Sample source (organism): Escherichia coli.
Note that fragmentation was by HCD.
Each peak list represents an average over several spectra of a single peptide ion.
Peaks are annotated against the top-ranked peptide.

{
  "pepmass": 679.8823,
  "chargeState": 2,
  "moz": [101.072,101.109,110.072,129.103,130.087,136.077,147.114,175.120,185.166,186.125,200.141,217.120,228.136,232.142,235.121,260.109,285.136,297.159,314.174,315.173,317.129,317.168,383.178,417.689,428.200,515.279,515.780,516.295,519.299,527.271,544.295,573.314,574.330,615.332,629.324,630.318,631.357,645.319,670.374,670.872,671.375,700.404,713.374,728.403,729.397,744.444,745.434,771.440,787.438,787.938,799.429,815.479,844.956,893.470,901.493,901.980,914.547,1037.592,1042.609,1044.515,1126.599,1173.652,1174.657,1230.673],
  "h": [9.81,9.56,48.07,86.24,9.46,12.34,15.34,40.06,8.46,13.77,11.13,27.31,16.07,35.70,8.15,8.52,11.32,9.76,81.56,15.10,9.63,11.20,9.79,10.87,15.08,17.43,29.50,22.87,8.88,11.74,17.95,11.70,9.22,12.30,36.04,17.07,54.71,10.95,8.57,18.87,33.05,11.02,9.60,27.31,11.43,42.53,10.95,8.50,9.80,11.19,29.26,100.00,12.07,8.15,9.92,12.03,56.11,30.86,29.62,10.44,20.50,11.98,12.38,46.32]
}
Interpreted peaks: 101.072 is immonium Q, 101.109 is a1, 175.120 is y1, 186.125 is b2, 200.141 is int QV-CO, 228.136 is int QV, 260.109 is int MQ, 317.129 is int GMQ, 317.168 is b3, 428.200 is b4-NH3, 516.295 is a5, 527.271 is b5-NH3, 544.295 is b5, 574.330 is y5, 615.332 is b6, 631.357 is y6, 671.375 is precursor-NH3++, 744.444 is y7, 815.479 is y8, 914.547 is y9, 1042.609 is y10, 1173.652 is y11, 1174.657 is y11 isotope, 1230.673 is y12
Putative IDs:
  KGMQVALGTNAIR: 0.99
PTMs: none; Chemical formula: C57H103N19O17S; Calculated monoisotopic mass: 1357.7500 Da; Explained intensity: 44%; Bond coverage: 9 of 12; Residues whose order the peaks leave open: T9-I12